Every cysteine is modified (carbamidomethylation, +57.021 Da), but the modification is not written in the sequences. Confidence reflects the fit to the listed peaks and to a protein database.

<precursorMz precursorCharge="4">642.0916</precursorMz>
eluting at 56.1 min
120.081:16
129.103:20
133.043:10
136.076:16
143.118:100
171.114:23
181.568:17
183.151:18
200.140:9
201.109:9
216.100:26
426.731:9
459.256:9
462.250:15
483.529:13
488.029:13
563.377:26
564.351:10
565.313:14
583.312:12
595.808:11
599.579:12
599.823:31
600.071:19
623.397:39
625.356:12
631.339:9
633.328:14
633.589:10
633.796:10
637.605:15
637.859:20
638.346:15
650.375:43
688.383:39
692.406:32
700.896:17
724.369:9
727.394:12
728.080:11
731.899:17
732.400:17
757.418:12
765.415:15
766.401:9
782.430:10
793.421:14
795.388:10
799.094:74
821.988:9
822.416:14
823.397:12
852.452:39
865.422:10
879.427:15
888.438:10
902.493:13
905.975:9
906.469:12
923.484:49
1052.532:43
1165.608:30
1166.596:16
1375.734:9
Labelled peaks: 563.377 y4, 692.406 y5 +E, 852.452 y6 +C, 426.731 y6^2+, 923.484 y7 +A, 462.250 y7^2+, 1052.532 y8 +E, 1165.608 y9 +L, 583.312 y9^2+, 1375.734 y11 +PL, 688.383 y11^2+, 459.256 y11^3+, 731.899 y12^2+ +S, 782.430 y13^2+ +T, 727.394 y18^3+, 765.415 y19^3+ +N, 799.094 y20^3+ +T, 171.114 b2 +GI, 595.808 b11^2+, 700.896 b13^2+ +PL, 757.418 b14^2+ +L, 129.103 y1-H2O, 200.140 y3-NH3^2+, 906.469 y7-NH3, 631.339 y10-NH3^2+, 143.118 a2, 637.605 p-H2O^4+, 216.100 int TN, 120.081 imm. F, 133.043 imm. C(cam), 637.859 p-H2O^4+ M+1, 732.400 y12^2+ M+1
First choice: GITNLKKCSTSPLLEACEFLRK
Estimated probability: 99%
Error: -3.2 ppm | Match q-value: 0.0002 | Taxon: Homo sapiens | Measured neutral mass: 2564.337 Da

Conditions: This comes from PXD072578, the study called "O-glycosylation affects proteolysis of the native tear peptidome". The biological material was derived from Homo sapiens. Protease treatment was omitted before the peptides were measured. Precursors were fragmented using HCD; instrument: Orbitrap Eclipse.